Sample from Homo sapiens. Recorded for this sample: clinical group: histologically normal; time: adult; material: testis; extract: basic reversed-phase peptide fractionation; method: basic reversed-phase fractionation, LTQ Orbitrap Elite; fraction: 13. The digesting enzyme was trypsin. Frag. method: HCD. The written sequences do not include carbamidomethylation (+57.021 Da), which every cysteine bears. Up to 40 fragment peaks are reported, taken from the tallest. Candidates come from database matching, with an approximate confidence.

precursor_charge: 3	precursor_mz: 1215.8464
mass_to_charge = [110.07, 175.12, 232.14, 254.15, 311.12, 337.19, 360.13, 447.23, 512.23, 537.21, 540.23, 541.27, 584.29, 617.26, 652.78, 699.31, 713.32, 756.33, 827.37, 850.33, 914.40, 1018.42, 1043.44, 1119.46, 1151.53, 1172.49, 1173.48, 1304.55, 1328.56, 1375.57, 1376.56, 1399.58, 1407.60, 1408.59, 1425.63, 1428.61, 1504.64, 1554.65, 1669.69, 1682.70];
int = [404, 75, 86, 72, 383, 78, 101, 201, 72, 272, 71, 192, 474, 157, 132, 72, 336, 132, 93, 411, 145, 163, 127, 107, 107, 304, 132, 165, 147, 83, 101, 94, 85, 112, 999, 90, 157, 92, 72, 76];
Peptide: (ac)-MHPEPSEPATGGAAELDCAQEPGVEESAGDHGSAGR, 90%
Modified residues: acetylation on the N-terminus
Formula: C147H225N45O60S2
Precursor error: -5.7 ppm
Cleavages seen: 22 of 35
Precursor neutral mass: 3644.517 Da
Order not fixed by the main ion series: M1-H2, P3-E4, P5-E7, P8-A9, L16-Q20, G23-V24, G32-A34
Peaks accounted for: 110.07 imm. H; 175.12 y1; 232.14 y2; 254.15 int PGV; 311.12 b2; 360.13 int CAQ; 447.23 y5; 512.23 int PGVEE; 537.21 b4; 540.23 int PEPSE; 584.29 y6; 617.26 b12++; 652.78 b13++; 699.31 y7; 713.32 y15++; 756.33 y8; 827.37 y9; 850.33 b7; 914.40 y10; 1018.42 b9; 1043.44 y11; 1119.46 b10; 1172.49 y12; 1304.55 b13; 1328.56 y14; 1375.57 b14; 1407.60 y15-H2O; 1408.59 y15-NH3; 1425.63 y15; 1504.64 b15; 1554.65 y16